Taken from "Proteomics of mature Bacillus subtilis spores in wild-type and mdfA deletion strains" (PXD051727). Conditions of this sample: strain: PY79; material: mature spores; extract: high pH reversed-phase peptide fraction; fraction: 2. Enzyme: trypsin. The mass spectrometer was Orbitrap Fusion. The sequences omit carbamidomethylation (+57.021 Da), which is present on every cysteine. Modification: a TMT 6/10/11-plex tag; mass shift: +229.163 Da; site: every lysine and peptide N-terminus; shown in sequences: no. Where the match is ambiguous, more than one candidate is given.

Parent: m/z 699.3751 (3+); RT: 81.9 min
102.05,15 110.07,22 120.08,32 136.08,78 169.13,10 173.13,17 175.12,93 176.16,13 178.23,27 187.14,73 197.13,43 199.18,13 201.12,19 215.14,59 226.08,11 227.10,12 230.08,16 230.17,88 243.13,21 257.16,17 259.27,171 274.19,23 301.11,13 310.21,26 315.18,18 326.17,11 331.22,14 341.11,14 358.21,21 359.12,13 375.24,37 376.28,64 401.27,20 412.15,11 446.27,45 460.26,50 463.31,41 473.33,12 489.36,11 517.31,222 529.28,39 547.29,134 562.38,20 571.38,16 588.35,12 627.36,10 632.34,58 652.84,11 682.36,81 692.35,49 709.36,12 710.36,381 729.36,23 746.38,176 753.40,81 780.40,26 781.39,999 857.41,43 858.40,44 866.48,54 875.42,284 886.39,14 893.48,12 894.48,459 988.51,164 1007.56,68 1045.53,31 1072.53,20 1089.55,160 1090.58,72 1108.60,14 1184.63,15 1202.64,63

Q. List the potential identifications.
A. TESYAILTLENDAATVR
Certainty: 99%

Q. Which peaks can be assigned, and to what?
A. 102.05 imm E | 136.08 imm Y | 173.13 TV-CO internal | 175.12 y1+ | 187.14 LT-CO internal | 197.13 LT-H2O internal | 201.12 TV internal | 215.14 LT internal | 230.08 ND internal | 230.17 tag ion | 243.13 LE internal | 257.16 y2-NH3+ | 274.19 y2+ | 301.11 NDA internal | 331.22 b1+ | 341.11 END-H2O internal | 358.21 y3-NH3+ | 359.12 END internal | 375.24 y3+ | 446.27 y4+ | 460.26 b2+ | 517.31 y5+ | 529.28 b3-H2O+ | 547.29 b3+ | 632.34 y6+ | 682.36 a4+ | 692.35 b4-H2O+ | 710.36 b4+ | 729.36 y7-NH3+ | 746.38 y7+ | 753.40 a5+ | 781.39 b5+ | 857.41 y8-H2O+ | 858.40 y8-NH3+ | 866.48 a6+ | 875.42 y8+ | 894.48 b6+ | 988.51 y9+ | 1007.56 b7+ | 1072.53 y10-NH3+ | 1089.55 y10+ | 1108.60 b8+ | 1184.63 y11-H2O+ | 1202.64 y11+

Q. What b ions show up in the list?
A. b1, b2, b3, b4, b5, b6, b7 and b8.